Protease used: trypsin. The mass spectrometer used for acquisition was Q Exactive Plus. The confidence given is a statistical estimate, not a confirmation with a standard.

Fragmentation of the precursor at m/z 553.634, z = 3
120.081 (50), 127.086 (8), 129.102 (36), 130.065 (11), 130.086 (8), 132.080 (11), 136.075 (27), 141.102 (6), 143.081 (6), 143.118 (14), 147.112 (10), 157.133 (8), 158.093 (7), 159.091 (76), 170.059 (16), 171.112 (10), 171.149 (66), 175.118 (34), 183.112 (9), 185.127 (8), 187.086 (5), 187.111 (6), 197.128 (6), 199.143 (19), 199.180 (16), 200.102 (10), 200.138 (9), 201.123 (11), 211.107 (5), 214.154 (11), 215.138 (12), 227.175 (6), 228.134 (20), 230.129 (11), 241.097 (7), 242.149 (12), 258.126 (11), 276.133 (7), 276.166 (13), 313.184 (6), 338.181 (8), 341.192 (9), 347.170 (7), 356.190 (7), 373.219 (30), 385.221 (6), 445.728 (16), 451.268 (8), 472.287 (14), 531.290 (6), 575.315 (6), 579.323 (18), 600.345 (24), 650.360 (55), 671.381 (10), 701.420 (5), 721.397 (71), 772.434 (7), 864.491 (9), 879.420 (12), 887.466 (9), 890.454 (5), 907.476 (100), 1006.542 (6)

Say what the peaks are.
120.081 [imm. F] | 157.133 [a2+] | 158.093 [y1-NH3+] | 175.118 [y1+] | 185.127 [b2+] | 187.111 [y3++] | 228.134 [y4-NH3++] | 242.149 [internal AVA] | 276.166 [y2+] | 313.184 [internal AVAA] | 347.170 [internal AFQ] | 356.190 [y3-NH3+] | 373.219 [y3+] | 472.287 [y4+] | 531.290 [b5+] | 600.345 [y5+] | 671.381 [y6+] | 772.434 [b8+] | 887.466 [b9+]

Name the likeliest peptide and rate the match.
- LAFQAVAADTAQVPTR	99%

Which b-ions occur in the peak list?
b2, b5, b8 and b9.